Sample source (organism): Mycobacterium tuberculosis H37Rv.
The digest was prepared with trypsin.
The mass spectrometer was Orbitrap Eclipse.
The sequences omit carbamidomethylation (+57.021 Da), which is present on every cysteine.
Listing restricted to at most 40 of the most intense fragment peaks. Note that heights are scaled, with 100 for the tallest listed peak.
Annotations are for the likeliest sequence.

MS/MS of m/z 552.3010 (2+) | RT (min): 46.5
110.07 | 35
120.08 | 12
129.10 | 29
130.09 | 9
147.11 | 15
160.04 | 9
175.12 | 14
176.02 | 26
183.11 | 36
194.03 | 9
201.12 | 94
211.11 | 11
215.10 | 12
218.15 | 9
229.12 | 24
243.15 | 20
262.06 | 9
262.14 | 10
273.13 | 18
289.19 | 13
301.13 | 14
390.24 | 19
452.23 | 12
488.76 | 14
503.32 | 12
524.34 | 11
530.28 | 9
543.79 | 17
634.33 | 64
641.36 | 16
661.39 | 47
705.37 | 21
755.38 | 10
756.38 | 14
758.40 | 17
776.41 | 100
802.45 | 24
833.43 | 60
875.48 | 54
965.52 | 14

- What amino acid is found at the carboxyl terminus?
  K = lysine.

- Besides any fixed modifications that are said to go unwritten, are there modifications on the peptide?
  No modifications to list.

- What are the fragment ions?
  147.11 → y1
218.15 → y2
289.19 → y3
390.24 → y4
503.32 → y5
661.39 → y7
776.41 → y8
875.48 → y9
229.12 → b2
129.10 → y1-H2O
130.09 → y1-NH3
758.40 → y8-H2O
211.11 → b2-H2O
201.12 → a2
543.79 → parent-NH3++
215.10 → internal-VD

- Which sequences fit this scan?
  EVVDGTLTAAK, 0.99

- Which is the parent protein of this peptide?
  Possible lipid carrier protein or keto acyl-CoA thiolase (Rv0914c, I6XWJ8), residues 32 to 42.

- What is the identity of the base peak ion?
  That's y8 at m/z 776.41, in other words the last 8 residues (DGTLTAAK), charge 1+.

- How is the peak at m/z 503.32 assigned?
  m/z 503.32 is y5: the last 5 residues (LTAAK), charge 1+.

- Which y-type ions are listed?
  y1, y2, y3, y4, y5, y7, y8 and y9.